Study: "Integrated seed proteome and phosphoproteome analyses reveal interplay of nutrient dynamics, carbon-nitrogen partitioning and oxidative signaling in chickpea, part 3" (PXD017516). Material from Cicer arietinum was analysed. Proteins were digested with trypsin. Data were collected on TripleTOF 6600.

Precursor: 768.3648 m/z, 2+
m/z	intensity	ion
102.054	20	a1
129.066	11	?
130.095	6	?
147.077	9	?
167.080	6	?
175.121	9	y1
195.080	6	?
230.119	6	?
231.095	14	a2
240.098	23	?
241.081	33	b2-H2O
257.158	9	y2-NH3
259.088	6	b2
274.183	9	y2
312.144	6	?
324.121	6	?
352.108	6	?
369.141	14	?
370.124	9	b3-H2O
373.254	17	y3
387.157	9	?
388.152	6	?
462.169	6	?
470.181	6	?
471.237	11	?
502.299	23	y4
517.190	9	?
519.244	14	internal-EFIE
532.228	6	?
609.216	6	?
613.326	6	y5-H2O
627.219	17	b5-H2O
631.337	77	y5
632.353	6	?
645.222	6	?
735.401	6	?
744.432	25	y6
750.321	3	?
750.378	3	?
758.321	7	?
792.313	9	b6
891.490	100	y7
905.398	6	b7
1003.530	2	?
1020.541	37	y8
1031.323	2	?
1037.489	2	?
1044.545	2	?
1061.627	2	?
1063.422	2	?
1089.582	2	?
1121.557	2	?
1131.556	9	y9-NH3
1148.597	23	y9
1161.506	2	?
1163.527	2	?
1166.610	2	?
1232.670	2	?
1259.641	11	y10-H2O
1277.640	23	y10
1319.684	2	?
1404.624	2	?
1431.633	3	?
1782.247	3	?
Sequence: EEEQEFIEEVVR (almost certain)
PTMs: none
Elemental formula: C66H102N16O26
Bond coverage: 10 of 11
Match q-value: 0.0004
Protein: Ribosome-binding factor PSRP1, chloroplastic (LOC101514278, A0A1S2YCD8)
Position in protein: 215-226
Residues the ladder does not order: none